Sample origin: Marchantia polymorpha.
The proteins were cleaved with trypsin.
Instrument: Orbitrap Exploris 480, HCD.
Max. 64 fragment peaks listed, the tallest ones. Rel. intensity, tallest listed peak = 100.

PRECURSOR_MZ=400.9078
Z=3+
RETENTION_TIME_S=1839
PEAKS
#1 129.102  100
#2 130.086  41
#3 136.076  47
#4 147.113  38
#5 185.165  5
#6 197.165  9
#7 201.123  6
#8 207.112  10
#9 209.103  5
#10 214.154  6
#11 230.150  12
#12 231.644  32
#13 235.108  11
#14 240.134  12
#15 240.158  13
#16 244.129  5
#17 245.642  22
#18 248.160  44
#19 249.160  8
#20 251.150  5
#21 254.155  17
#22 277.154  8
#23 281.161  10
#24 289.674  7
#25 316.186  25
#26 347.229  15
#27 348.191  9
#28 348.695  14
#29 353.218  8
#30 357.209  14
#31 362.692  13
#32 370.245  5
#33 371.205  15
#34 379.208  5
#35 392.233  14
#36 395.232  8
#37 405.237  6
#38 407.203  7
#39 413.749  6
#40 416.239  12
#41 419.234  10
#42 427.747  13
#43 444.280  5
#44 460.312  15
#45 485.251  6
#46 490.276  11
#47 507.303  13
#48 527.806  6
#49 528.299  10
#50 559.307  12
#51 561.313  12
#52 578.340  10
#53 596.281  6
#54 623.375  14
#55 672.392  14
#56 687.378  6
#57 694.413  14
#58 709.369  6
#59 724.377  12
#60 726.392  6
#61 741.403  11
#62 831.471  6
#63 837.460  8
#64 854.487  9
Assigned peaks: y_1 (147.11), y_2 (248.16), y_3 (347.23), y_4 (460.31), y_5 (623.38), y_6 (694.41), y_7 (831.47), y_7^2+ (416.24), b_3 (370.25), b_4 (507.30), b_4^2+ (254.16), b_5 (578.34), b_5^2+ (289.67), b_6 (741.40), b_6^2+ (371.21), b_7 (854.49), b_7^2+ (427.75), b_9^2+ (527.81), y_1-18 (129.10), y_1-17 (130.09), y_2-18 (230.15), y_9-17^2+ (528.30), b_2-17 (240.13), b_3-17 (353.22), b_4-17 (490.28), b_4-17^2+ (245.64), b_5-17 (561.31), b_5-17^2+ (281.16), b_6-17 (724.38), b_6-17^2+ (362.69), b_7-17 (837.46), b_7-17^2+ (419.23), prec-17^3+ (395.23), int. VT (201.12), int. AY-28 (207.11), int. HA (209.10), int. AY (235.11), int. YL-28 (249.16), int. LH (251.15), int. YL (277.15), int. AYL (348.19), int. QLH (379.21), int. LHAY (485.25), imm(Y) (136.08)
Call: KQLHAYLVTK (very high, 99%)
Calculated mass: 1199.7026 Da; Error: -0.9 ppm; Intensity explained: 76%; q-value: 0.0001